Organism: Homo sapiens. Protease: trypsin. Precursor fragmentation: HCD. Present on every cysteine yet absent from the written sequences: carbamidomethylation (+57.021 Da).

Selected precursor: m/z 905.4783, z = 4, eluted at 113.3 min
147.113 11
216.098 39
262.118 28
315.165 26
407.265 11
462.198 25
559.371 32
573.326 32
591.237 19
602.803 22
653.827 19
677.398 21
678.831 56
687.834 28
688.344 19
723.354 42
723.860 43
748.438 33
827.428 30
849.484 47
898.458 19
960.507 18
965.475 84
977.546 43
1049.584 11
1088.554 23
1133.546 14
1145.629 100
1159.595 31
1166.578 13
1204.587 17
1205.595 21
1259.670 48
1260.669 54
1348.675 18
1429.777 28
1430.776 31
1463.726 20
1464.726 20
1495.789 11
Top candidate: (carb)-FAAEEFKVPAATSAIITNDGIGINPAQTAGNVFLK
Confidence: 90%
Modified residues: carbamylation on the N-terminus
Mass error: +3.1 ppm
Explained intensity: 75%
Cleavages seen: 16 of 34
What each peak is: y1 147.113; int. TN 216.098; b2 262.118; y3 407.265; b4 462.198; y11(2+) 573.326; b5 591.237; b11(2+) 602.803; y6 677.398; b13-H2O(2+) 687.834; b14-H2O(2+) 723.354; b14-H2O(2+) iso1 723.860; y7 748.438; y8 849.484; y9-NH3 960.507; b8 965.475; y9 977.546; b10 1133.546; y11 1145.629; b11 1204.587; b11 iso1 1205.595; y12 1259.670; y12 iso1 1260.669; y14 1429.777; y14 iso1 1430.776; b14 1463.726; b14 iso1 1464.726